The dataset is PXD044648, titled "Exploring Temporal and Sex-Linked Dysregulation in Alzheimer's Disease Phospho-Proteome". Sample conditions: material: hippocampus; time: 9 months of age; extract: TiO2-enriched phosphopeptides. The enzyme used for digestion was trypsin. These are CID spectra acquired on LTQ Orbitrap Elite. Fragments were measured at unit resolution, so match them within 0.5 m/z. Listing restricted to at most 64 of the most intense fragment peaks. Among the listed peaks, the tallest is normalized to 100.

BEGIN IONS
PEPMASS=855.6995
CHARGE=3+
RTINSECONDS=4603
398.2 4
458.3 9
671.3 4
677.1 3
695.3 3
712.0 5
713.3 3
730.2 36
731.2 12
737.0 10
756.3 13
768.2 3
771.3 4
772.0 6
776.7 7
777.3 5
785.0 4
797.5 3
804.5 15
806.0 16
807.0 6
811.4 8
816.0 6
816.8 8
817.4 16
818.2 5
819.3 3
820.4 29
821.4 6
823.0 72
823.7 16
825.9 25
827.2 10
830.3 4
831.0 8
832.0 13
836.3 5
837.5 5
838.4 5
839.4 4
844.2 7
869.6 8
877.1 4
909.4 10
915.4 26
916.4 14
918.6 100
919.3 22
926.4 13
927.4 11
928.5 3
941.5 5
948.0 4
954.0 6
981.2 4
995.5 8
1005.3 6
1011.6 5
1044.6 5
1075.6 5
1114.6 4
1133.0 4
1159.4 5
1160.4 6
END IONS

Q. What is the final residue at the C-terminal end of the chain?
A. K = lysine.

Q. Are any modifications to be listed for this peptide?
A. Yes, this peptide carries phosphorylation on S10.

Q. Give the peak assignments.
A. 458.3: y8²⁺; 671.3: y6; 730.2: b7; 731.2: b7 iso1; 737.0: y13²⁺; 771.3: y14-H3PO4²⁺; 776.7: b15-H3PO4²⁺; 811.4: y14-H2O²⁺ or y22-H2O³⁺; 820.4: y14²⁺; 823.0: precursor-H3PO4³⁺; 825.9: b15²⁺; 827.2: b8; 909.4: y16-H2O²⁺ or b9-NH3; 915.4: y8; 916.4: y8 iso1; 918.6: y16²⁺; 926.4: b9; 948.0: b17²⁺; 995.5: b10-H3PO4; 1011.6: y18²⁺; 1044.6: y9; 1159.4: y10

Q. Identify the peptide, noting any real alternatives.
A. DGKDQGEPVS(+79.97)PSEDEPFSWPGPK
Estimated confidence: fairly confident

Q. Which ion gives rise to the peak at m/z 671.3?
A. The ion y6 gives the peak at m/z 671.3; it corresponds to the last 6 residues (SWPGPK), charge 1+.

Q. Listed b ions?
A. b7, b8, b9, b15 and b17.

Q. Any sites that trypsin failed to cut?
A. 1 in total, after K3.

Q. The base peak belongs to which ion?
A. The m/z 918.6 peak is y16²⁺, meaning the last 16 residues (PVSPSEDEPFSWPGPK), charge 2+.